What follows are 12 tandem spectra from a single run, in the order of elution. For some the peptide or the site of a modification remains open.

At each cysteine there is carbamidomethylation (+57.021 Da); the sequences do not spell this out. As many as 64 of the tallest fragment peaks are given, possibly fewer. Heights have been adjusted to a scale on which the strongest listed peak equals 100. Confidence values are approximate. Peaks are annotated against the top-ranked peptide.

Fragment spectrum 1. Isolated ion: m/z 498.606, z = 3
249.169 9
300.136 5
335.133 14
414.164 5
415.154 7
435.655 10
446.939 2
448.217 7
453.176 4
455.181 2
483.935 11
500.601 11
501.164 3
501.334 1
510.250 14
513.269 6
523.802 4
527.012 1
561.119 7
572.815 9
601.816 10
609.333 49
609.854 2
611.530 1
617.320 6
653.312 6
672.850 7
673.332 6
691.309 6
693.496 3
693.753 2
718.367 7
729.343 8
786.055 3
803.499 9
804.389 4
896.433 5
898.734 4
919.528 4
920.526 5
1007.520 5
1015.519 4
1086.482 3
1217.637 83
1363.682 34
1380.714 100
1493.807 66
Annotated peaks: none made
Possible identities: none found

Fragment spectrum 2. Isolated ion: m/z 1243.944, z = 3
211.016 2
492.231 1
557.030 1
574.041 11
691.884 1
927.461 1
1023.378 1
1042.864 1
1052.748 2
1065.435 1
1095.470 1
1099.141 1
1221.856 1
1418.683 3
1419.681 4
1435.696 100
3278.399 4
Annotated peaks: 1435.696: b25++
Possible identities:
* LECLSSVATALQSGFLPYCEPVYQRCVNLVQK (less likely, 15%)
* HALLGTSPDWERNCDFALEMTAAGEAALLSVVER (less likely, 15%)
More than one sequence is compatible with the scan.

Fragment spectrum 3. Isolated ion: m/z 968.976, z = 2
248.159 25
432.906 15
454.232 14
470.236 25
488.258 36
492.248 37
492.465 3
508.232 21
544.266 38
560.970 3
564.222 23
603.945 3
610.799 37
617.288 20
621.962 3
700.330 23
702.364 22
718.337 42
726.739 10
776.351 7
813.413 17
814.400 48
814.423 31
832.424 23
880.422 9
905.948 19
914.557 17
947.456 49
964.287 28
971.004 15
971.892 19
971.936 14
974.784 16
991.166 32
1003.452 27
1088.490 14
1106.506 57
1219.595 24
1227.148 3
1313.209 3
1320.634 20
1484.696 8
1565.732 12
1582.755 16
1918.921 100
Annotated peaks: 248.159: y2, 508.232: y4, 880.422: y7, 1106.506: y9, 1219.595: y10, 1320.634: y11, 1582.755: y13, 454.232: b4, 617.288: b5, 718.337: b6, 776.351: y6-NH3, 1088.490: y9-H2O, 1565.732: y13-NH3, 700.330: b6-H2O, 813.413: b7-H2O, 814.400: b7-NH3, 470.236: internal-P[Oxidation]P[Oxidation]SR
Possible identities:
* EPQVYTLP[Oxidation]P[Oxidation]SREEMTK (less likely, 15%)
* EPQVYTLP[Oxidation]PSREEM[Oxidation]TK (less likely, 10%)
* EPQVYTLPP[Oxidation]SREEM[Oxidation]TK (less likely, 10%)
The doubt is over which residue is modified.

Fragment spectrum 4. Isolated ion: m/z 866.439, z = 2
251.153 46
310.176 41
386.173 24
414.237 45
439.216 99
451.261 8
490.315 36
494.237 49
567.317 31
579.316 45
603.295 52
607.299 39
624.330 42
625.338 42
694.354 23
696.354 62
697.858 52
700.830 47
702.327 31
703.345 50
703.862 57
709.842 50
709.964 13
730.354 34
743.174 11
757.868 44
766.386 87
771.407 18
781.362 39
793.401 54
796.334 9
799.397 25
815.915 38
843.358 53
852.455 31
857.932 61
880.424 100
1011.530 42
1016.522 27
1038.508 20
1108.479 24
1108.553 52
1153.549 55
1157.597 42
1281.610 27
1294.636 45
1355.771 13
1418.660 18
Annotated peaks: 607.299: y5, 694.354: y6, 781.362: y7, 1281.610: y13, 1418.660: y14, 709.842: y14++, 766.386: y15++, 815.915: y16++, 451.261: b4, 696.354: b7, 1038.508: b11, 700.830: y14-H2O++, 757.868: y15-NH3++, 857.932: precursor-NH3++
Possible identities:
* TVLHTGSAPSSSTPFN[Deamidated]K (highly likely, 85%)
Order taken from the database: T5-S7, A8-S10, T13-K17

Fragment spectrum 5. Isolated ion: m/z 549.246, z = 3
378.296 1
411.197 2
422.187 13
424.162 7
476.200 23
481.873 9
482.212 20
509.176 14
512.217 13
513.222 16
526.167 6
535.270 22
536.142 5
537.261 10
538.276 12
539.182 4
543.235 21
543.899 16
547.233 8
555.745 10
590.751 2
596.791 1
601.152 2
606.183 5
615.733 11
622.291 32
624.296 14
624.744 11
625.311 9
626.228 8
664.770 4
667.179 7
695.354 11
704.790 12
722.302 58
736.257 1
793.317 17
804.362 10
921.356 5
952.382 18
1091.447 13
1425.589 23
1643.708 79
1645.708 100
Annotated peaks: 422.187: y3, 535.270: y4, 622.291: y5, 543.235: precursor-H2O+++, 1645.708: precursor
Possible identities:
* MPYN[Deamidated]FCLPSLSCR (about even, 40%)
* MPYNFCLPSLSCR at M+1 (less likely, 5%)
The 1 Da shift has two readings: isotope or deamidation.

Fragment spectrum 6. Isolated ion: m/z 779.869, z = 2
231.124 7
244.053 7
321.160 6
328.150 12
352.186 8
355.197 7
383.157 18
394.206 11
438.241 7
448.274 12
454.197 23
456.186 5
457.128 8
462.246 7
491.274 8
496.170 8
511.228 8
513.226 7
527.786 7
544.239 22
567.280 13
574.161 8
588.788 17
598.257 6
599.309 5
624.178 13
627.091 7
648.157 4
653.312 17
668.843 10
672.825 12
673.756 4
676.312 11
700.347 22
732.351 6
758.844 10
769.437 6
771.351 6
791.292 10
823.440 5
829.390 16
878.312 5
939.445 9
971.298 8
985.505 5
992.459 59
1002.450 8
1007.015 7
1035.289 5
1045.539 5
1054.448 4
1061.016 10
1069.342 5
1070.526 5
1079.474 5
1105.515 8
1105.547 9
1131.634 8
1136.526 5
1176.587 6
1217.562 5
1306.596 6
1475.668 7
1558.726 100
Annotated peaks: 462.246: y3, 599.309: y4, 700.347: y5, 829.390: y6, 992.459: y7, 1105.547: y8, 1176.587: y9, 588.788: y9++, 653.312: y10++, 383.157: b4, 454.197: b5, 567.280: b6, 672.825: y11-H2O++, 1079.474: b10-H2O, 771.351: precursor-NH3++, 1558.726: precursor
Possible identities:
* VN[Ammonia-loss]GEAIYETHTWR (more likely than not, 70%)

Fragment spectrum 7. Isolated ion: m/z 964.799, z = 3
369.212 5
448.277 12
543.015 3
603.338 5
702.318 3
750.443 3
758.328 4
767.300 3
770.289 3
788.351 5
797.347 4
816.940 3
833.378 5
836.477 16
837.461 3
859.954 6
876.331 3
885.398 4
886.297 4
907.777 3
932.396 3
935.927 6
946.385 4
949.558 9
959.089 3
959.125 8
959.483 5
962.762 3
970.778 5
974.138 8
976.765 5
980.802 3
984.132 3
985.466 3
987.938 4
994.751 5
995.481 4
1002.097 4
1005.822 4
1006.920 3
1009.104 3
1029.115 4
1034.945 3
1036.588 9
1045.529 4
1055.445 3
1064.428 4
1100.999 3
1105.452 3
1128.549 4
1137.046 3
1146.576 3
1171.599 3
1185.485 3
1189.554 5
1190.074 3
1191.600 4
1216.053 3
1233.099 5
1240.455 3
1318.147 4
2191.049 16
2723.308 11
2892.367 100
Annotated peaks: 448.277: y4, 836.477: y8, 949.558: y9, 1036.588: y10, 1045.529: y19++, 2191.049: y20, 907.777: y25+++, 702.318: b7, 932.396: b9, 1137.046: y21-NH3++, 959.125: precursor-NH3+++, 2892.367: precursor
Possible identities:
* GNSQESVTEQDSKDSTYSLSSTLTLSK (highly likely, 90%)
Order taken from the database: G1-N2, S3-V7, Q10-Y17, S20-L23, T24-K27

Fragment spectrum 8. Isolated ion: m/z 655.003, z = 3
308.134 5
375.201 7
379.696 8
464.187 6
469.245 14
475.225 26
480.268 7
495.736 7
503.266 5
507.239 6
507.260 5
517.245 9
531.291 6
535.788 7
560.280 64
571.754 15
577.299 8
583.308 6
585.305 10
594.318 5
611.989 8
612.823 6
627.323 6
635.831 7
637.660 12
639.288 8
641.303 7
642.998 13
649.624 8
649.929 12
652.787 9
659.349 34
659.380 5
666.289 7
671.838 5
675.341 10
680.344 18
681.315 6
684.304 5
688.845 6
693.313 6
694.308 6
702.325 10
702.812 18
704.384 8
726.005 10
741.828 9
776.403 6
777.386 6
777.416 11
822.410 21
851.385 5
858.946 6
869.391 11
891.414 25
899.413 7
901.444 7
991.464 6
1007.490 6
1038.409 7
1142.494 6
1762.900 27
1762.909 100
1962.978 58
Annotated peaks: 475.225: y4, 675.341: y6, 891.414: y8, 1762.909: y16, 611.989: y17+++, 379.696: y7-H2O++, 585.305: b11-H2O++, 635.831: b12-H2O++, 1962.978: precursor
Possible identities:
* EAPNPIHLTVDTSLQN[Deamidated]GR (about even, 50%)
* EAPNPIHLTVDTSLQ[Deamidated]NGR (less likely, 5%)
The doubt is over which residue is modified.

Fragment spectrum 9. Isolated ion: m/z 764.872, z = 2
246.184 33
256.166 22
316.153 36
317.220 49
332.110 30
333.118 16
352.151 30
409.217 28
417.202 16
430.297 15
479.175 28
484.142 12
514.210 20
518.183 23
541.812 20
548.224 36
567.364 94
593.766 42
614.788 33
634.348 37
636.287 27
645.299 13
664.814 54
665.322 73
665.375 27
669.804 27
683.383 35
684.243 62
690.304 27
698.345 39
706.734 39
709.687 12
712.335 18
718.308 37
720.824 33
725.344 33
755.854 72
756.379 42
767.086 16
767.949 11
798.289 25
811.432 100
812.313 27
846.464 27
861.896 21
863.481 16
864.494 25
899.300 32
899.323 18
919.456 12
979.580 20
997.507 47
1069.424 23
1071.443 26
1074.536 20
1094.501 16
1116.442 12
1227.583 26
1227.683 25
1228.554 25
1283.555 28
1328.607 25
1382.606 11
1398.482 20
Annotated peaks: 246.184: y2, 317.220: y3, 430.297: y4, 567.364: y5, 811.432: y7, 997.507: y8, 1227.583: y10, 1328.607: y11, 664.814: y11++, 417.202: b4, 718.308: b6, 1283.555: b11, 1382.606: b12, 665.375: y6-NH3, 712.335: y12-H2O++, 514.210: b5-H2O, 755.854: precursor-H2O++, 332.110: internal-TN[Deamidated]D, 665.322: y11++ isotope
Possible identities:
* SLTN[Deamidated]DWEDHLAVK (almost certain, 98%)
Order taken from the database: S1-L2, E7-D8

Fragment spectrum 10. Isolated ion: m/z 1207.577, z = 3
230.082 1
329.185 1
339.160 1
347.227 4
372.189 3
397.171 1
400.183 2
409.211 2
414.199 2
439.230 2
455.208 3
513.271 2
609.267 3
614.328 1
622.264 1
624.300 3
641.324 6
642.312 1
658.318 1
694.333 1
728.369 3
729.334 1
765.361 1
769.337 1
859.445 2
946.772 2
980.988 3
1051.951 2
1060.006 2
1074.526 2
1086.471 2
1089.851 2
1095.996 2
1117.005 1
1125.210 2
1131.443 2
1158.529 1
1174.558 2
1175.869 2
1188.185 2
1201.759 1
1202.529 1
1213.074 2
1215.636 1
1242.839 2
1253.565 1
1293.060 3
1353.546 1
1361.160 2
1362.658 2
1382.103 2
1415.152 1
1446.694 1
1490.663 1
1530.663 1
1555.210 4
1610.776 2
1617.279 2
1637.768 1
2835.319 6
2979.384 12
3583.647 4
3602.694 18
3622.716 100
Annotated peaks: 347.227: y3, 859.445: y16++, 980.988: y18++, 1361.160: y25++, 2835.319: y26, 1446.694: y27++, 2979.384: y28, 1610.776: y30++, 400.183: b4, 513.271: b5, 641.324: b6, 728.369: b7, 1117.005: b21++, 1637.768: y31-NH3++, 624.300: b6-NH3, 1202.529: b23-NH3++, 372.189: a4, 329.185: internal-LQS, 414.199: internal-DNAL
Possible identities:
* VDNALQSGNSQESVTEQDSKDSTYSLSSTLTLSK at M+1 (highly likely, 85%)
Order taken from the database: V1-A4, S10-E16, Q17-D18, S19-D21, S22-T31, L32-K34

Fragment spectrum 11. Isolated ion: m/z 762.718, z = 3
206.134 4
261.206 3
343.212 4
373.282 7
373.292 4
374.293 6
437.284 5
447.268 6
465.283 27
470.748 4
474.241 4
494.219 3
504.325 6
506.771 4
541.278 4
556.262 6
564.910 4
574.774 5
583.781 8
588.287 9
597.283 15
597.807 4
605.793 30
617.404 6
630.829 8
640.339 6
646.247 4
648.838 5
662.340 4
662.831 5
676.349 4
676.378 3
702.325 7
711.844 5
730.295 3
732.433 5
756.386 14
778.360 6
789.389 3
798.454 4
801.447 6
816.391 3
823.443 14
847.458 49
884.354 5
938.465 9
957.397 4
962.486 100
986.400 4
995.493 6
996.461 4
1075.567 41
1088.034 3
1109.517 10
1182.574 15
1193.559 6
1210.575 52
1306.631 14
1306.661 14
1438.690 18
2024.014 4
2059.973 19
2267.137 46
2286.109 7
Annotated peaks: none made
Possible identities: no reliable match

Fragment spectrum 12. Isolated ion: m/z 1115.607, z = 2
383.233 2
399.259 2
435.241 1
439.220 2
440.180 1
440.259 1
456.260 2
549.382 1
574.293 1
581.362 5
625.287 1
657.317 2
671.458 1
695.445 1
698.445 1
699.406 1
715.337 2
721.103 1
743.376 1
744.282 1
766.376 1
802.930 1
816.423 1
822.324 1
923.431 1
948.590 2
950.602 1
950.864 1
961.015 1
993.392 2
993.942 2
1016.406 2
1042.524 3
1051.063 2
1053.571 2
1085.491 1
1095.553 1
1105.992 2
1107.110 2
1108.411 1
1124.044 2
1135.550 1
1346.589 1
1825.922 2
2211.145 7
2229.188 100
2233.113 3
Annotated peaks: 439.220: y3, 766.376: y12++, 698.445: b7, 948.590: b9, 1135.550: y9-H2O, 581.362: b6-H2O, 2229.188: precursor
Possible identities:
* VVSVLTVLHQDWLN[Deamidated]GKEYK at M+1 (about even, 55%)

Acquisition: The protease here was trypsin. Acquisition instrument: Q Exactive.